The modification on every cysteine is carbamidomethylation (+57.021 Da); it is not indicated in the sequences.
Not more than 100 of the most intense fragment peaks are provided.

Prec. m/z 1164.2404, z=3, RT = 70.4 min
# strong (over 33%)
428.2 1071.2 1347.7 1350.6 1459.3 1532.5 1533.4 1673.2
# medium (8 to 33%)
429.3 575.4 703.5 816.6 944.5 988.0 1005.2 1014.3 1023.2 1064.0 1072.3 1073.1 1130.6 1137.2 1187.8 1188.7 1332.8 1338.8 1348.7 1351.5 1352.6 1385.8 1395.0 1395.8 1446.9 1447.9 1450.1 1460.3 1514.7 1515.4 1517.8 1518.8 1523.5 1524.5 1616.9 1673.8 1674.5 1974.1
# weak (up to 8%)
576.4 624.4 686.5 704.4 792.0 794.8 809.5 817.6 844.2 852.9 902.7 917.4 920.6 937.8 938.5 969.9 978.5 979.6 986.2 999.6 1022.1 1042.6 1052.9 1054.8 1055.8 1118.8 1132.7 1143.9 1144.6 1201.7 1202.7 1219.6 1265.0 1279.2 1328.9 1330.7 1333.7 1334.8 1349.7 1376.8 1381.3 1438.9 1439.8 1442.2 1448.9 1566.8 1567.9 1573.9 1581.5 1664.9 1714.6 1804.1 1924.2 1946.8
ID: HSGLDASFTTTTMPQEVAVAVCDQQIQFPAIK (very high)
Molecular formula: C152H240N40O50S2
Explained intensity: 50%
Bonds covered: 14 of 31
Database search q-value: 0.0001
From protein: Uncharacterized protein (Tb06.26G9.1150, Q586Y7)
Residues: 284-315
Taxon: Trypanosoma brucei
Stretches of unproven order: H1-F8, P14-E16, V17-A18, C22-Q24, P29-I31
Assignments: [(1532.5, "b28^2"), (1673.2, "b31^2"), (1350.6, "b13"), (428.2, "y4"), (1071.2, "y19^2"), (1347.7, "y11"), (1395.0, "b26^2"), (1351.5, "b13+i"), (1523.5, "b28-H2O^2"), (1348.7, "y11+i"), (703.5, "y6"), (575.4, "y5"), (1446.9, "y12"), (816.6, "y7"), (988.0, "b19^2"), (1616.9, "y14"), (1338.8, "y24^2"), (1518.8, "y13+i"), (944.5, "y8"), (429.3, "y4+i"), (1517.8, "y13"), (1447.9, "y12+i"), (1385.8, "b26-H2O^2"), (1023.2, "b20^2"), (1974.1, "b19"), (704.4, "y6+i"), (978.5, "b19-H2O^2"), (1330.7, "y11-NH3"), (1279.2, "y23-H2O^2"), (999.6, "b10-H2O"), (1219.6, "b12"), (686.5, "y6-NH3"), (576.4, "y5+i"), (817.6, "y7+i"), (852.9, "b16^2")]

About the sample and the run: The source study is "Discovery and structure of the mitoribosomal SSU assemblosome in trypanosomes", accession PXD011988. Species: Trypanosoma brucei brucei TREU927. Reduction (TCEP), alkylation (iodoacetamide), Lys-C and trypsin digestion, Sep-Pak tC18 cleanup; LC-MS/MS on LTQ Orbitrap Elite, 120,000 resolution MS1, ion trap fragmentation. Recorded for this sample: strain: TREU927; material: affinity-purified mitoribosomal small subunit assembly intermediate. Proteins were proteolysed with trypsin. The mass spectrometer used for acquisition was LTQ Orbitrap Elite. Fragment tolerance: 0.5 m/z.